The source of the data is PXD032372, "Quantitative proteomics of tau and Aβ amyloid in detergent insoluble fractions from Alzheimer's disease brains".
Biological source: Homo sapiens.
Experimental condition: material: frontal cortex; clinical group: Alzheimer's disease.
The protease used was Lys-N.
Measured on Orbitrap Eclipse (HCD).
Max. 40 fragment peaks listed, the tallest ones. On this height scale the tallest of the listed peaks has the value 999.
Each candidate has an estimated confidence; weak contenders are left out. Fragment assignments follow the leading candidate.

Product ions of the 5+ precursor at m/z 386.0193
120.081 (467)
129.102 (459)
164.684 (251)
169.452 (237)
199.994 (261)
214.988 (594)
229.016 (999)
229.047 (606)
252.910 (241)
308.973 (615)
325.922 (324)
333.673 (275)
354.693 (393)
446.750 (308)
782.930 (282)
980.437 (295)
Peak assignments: y6++ (354.693), y8++ (446.750), b2++ (129.102)
Possible peptides: {"KKHQALQAEIAGHEPRI": "60%", "something unlisted": "40%"}
Observed mass: 1925.060 Da